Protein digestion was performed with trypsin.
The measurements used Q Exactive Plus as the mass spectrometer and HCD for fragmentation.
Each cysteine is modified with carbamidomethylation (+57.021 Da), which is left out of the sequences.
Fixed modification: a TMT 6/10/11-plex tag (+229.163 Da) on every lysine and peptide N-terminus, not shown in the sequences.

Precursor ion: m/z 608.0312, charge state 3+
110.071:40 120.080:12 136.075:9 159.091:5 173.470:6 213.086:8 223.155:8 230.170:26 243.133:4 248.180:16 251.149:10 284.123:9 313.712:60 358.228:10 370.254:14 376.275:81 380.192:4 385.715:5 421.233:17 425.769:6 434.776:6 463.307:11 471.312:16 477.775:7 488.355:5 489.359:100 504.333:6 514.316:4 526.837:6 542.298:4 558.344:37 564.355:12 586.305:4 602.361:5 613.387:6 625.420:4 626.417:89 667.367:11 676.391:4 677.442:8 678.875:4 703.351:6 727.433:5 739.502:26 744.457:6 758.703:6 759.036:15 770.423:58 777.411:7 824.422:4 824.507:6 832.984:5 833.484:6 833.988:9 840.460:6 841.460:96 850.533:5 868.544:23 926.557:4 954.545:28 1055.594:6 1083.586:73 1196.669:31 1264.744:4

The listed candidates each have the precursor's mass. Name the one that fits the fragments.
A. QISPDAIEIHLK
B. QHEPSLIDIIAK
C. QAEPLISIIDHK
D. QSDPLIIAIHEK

Option A. Ion types: b and y; matched: 20 for A, 2 for B, 2 for C and 4 for D.

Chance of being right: 0.99
Annotated peaks: 376.275: y1, 489.359: y2, 626.417: y3, 313.712: y3²⁺, 739.502: y4, 370.254: y4²⁺, 868.544: y5, 434.776: y5²⁺, 526.837: y7²⁺, 1264.744: y9, 676.391: y10²⁺, 358.228: b1, 471.312: b2, 558.344: b3, 770.423: b5, 841.460: b6, 954.545: b7, 1083.586: b8, 1196.669: b9, 667.367: b10²⁺, 850.533: y5-H2O, 425.769: y5-H2O²⁺, 1055.594: a8, 602.361: p-NH3³⁺, 213.086: internal PD, 223.155: internal IH-CO, 243.133: internal IE, 251.149: internal IH, 284.123: internal PDA, 380.192: internal EIH, 110.071: H immonium, 230.170: intact tag